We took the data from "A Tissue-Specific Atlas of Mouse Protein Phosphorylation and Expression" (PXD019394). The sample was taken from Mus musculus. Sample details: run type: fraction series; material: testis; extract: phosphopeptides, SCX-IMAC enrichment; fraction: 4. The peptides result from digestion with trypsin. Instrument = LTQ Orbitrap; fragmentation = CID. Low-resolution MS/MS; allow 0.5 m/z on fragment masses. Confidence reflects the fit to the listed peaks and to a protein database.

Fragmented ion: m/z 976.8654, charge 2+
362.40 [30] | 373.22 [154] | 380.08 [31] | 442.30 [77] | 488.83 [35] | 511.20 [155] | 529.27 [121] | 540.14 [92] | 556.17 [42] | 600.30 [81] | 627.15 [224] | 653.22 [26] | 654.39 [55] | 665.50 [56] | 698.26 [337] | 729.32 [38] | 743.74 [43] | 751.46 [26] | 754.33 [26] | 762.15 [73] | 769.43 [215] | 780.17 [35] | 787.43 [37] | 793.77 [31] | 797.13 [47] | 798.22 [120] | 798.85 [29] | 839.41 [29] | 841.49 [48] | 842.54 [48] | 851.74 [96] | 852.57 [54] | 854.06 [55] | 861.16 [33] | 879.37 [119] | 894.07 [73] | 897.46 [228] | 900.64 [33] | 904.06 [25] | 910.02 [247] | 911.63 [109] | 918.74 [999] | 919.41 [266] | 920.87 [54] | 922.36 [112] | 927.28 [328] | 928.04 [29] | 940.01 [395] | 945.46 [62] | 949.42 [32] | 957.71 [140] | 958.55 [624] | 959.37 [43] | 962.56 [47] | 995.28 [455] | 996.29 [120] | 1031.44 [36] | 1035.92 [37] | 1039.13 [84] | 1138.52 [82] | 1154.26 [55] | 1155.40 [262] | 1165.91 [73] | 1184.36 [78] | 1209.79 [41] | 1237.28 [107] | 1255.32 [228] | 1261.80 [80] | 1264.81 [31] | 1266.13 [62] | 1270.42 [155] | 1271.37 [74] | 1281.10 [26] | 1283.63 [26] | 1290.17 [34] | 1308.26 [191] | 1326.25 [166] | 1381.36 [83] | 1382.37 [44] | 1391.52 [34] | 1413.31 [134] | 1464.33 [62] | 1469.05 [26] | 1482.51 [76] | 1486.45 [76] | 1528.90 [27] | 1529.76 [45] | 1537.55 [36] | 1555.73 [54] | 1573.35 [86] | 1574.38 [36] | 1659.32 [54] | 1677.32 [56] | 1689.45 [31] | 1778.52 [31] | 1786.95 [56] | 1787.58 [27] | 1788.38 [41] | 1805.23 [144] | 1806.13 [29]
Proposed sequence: SYESSEDC[+57.0215]PEAASS[+79.9663]PTR
Match probability: 98%
Precursor error: +1.0 ppm; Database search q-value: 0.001; Protein: RNA demethylase ALKBH5 (Alkbh5, Q3TSG4); Protein positions: 372-388; Protein's organism: Mus musculus; Precursor neutral mass: 1951.716 Da
Explained peaks:
| m/z | ion |
|---|---|
| 373.22 | y3 |
| 380.08 | b3 |
| 442.30 | y4-H3PO4 |
| 529.27 | y5-H3PO4 |
| 540.14 | y4 |
| 600.30 | y6-H3PO4 |
| 627.15 | y5 |
| 698.26 | y6 |
| 743.74 | y13^2 |
| 769.43 | y7 |
| 780.17 | b7-H2O |
| 787.43 | y14^2 |
| 798.22 | b7 |
| 851.74 | y15^2 |
| 897.46 | y9-H3PO4 |
| 958.55 | b8 |
| 959.37 | b8 13C |
| 995.28 | y9 |
| 996.29 | y9 13C |
| 1138.52 | y10-NH3 |
| 1155.40 | y10 |
| 1184.36 | b10 |
| 1237.28 | b11-H2O |
| 1255.32 | b11 |
| 1270.42 | y11 |
| 1271.37 | y11 13C |
| 1308.26 | b12-H2O |
| 1326.25 | b12 |
| 1381.36 | y12-H2O |
| 1413.31 | b13 |
| 1482.51 | b14-H3PO4 |
| 1486.45 | y13 |
| 1573.35 | y14 |
| 1574.38 | y14 13C |
| 1778.52 | b16 |